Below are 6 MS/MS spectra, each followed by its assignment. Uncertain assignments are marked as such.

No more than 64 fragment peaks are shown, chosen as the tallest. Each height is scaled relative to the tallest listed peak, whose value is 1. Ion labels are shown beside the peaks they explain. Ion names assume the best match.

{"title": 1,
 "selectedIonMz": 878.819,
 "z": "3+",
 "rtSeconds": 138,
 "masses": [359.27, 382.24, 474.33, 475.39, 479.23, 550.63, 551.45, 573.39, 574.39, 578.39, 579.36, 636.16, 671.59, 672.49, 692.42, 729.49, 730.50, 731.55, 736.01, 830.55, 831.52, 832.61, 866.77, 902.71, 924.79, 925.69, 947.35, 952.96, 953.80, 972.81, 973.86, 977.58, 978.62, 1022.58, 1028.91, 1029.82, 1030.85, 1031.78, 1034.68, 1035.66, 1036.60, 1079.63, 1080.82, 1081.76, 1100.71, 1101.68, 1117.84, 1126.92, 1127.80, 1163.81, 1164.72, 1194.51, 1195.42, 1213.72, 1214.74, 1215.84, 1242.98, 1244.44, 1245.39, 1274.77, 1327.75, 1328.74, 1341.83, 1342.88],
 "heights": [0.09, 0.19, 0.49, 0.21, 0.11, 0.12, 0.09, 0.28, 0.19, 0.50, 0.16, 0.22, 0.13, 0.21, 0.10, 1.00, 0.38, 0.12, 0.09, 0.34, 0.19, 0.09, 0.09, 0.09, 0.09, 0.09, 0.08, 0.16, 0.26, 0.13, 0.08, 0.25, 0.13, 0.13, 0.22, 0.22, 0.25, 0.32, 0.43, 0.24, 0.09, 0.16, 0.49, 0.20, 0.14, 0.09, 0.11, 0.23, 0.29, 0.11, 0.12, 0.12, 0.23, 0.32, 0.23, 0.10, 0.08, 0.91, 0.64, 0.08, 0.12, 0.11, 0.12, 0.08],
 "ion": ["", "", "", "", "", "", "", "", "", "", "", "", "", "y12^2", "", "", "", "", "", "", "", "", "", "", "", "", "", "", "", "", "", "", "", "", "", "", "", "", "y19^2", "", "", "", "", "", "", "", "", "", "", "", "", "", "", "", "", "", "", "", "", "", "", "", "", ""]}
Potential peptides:
1. KGHIAGSINLLPSEIKANNVGELEK at M+3 (70%)

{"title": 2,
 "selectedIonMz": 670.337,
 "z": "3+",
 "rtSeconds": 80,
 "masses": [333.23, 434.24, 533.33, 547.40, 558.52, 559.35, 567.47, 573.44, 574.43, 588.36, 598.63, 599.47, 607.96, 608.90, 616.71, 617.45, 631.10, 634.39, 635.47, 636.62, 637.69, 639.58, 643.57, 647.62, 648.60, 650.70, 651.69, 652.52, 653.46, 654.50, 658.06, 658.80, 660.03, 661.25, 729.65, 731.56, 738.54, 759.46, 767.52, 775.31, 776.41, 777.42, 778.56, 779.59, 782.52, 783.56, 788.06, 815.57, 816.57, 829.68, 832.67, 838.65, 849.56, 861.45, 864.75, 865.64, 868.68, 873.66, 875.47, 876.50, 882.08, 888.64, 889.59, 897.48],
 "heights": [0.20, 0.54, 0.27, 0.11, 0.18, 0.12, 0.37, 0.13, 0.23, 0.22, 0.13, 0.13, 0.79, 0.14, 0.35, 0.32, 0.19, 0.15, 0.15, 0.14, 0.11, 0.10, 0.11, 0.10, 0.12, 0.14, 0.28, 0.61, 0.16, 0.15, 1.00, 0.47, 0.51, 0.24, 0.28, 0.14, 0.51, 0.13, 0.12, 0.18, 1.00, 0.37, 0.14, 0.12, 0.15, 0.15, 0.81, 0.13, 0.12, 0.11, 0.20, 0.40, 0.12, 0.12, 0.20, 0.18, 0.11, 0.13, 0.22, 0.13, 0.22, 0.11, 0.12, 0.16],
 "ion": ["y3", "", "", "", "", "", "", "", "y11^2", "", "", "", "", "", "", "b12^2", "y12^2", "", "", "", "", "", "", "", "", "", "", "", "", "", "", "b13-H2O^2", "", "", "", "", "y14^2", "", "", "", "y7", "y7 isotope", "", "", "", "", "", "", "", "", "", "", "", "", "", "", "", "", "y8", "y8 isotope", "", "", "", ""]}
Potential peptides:
1. FDSAITNLGNTVTN(deam)LNSAR (30%)
2. FDSAITNLGNTVTNLN(deam)SAR (20%)
The site of the modification is ambiguous.

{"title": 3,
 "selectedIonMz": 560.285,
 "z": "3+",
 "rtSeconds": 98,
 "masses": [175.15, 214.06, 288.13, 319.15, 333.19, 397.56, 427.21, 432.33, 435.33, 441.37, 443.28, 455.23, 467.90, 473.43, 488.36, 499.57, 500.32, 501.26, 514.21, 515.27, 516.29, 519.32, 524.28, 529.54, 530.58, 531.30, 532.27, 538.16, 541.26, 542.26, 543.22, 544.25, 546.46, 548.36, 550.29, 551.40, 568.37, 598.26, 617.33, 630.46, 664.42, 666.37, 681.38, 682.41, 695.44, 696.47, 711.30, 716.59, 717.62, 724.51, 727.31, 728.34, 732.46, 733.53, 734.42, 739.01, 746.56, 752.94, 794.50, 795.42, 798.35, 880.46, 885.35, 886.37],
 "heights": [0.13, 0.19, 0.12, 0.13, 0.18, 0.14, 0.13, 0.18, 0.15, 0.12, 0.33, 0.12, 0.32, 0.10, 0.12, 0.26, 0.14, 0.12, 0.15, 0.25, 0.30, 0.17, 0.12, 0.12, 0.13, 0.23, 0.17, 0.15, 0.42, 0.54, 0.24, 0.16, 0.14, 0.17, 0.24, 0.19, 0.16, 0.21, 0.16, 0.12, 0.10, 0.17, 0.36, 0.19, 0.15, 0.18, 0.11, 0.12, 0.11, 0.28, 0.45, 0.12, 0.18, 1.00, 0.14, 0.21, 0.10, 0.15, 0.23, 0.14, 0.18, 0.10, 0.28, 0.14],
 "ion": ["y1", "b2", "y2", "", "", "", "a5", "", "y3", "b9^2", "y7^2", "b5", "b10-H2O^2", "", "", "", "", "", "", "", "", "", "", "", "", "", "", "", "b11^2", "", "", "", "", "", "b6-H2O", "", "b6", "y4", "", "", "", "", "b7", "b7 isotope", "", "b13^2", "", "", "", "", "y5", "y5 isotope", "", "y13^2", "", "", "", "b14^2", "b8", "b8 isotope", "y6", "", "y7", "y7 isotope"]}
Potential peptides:
1. VNPGSIILSAEM(diox)M(ox)LR (90%)

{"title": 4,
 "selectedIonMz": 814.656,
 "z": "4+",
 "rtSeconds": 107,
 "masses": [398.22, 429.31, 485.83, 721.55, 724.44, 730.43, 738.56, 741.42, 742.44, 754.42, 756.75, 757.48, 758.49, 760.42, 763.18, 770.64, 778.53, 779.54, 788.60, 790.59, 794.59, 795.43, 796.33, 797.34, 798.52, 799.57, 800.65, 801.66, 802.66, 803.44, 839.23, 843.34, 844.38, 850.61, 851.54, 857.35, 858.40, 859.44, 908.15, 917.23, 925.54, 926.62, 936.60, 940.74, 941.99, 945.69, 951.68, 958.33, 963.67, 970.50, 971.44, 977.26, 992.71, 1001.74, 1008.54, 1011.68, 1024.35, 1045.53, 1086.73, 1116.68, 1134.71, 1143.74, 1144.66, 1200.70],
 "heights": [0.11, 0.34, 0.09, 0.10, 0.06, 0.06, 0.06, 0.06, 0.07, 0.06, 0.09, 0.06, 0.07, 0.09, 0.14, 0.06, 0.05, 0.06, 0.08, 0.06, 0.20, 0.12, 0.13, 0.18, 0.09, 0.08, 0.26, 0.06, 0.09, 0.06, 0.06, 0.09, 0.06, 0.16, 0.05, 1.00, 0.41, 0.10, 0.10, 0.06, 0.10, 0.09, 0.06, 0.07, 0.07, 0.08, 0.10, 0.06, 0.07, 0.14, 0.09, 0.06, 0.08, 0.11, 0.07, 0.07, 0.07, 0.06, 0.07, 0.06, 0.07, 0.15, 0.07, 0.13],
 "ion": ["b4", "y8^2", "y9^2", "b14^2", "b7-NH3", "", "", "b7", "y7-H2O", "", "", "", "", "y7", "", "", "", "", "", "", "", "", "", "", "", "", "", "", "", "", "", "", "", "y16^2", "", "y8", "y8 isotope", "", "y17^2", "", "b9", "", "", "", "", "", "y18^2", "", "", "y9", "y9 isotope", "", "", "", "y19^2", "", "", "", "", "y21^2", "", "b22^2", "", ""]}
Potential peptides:
1. NLGIPVFAIVDTNSDPDGVDFVIPGNDDAIR (90%)

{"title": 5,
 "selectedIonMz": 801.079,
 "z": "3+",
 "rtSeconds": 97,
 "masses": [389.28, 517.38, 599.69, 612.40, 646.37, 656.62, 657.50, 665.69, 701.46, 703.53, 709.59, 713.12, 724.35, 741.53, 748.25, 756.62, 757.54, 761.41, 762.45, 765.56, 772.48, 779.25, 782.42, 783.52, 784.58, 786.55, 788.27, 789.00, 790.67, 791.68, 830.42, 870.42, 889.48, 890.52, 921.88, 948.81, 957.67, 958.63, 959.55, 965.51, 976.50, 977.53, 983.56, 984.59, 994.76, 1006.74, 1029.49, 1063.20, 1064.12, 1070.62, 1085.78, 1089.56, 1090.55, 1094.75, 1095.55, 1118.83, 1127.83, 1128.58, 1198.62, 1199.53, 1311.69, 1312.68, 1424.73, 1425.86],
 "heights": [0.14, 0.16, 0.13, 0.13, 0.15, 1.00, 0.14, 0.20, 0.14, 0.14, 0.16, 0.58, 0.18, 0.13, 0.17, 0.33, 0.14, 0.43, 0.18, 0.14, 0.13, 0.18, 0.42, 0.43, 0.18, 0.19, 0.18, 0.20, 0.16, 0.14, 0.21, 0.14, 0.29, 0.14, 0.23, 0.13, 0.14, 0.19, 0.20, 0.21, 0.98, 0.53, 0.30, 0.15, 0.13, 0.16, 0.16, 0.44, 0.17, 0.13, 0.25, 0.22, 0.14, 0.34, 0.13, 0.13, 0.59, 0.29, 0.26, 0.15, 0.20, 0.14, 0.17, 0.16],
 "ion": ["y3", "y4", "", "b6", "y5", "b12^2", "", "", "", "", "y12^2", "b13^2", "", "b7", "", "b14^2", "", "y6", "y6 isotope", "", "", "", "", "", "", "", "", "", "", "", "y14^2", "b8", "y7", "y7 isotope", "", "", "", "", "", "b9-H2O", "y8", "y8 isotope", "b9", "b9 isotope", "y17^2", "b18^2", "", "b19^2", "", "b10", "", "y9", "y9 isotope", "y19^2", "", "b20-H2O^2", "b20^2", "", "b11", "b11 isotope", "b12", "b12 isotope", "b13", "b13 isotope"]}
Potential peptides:
1. LVSLAQEEISQLLSQDEQLEK at M+1 (95%)

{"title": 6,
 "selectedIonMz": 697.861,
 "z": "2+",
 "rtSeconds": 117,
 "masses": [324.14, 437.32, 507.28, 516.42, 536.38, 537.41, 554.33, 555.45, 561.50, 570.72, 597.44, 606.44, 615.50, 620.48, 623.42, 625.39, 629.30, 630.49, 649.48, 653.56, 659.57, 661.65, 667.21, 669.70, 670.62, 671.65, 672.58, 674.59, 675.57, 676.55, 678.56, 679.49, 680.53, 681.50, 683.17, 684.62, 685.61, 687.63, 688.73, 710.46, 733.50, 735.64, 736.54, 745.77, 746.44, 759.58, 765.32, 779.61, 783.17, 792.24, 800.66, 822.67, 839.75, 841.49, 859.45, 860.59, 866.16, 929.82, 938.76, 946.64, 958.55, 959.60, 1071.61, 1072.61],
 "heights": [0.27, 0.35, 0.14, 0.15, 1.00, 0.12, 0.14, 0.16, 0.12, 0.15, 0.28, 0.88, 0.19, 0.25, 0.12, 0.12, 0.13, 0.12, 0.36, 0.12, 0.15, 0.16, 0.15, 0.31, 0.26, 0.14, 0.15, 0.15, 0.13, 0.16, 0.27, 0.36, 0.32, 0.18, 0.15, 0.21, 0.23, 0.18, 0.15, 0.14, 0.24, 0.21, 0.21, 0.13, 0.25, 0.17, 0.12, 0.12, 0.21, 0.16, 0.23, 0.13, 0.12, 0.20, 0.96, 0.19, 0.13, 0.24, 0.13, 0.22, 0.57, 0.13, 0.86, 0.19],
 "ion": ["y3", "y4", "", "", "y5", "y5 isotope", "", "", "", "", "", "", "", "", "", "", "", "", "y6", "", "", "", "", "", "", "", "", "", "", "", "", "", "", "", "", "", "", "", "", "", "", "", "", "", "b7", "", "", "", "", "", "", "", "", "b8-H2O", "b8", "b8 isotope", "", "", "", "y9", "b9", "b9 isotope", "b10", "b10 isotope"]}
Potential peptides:
1. EMTSPLSLVISAF (99%)

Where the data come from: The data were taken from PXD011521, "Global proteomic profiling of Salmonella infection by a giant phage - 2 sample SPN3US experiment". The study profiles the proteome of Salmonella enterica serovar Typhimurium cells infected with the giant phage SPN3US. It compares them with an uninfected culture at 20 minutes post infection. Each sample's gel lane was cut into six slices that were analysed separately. The sample was digested using trypsin. The instrument in this experiment was LTQ Orbitrap Velos. Low-resolution MS/MS; allow 0.5 m/z on fragment masses.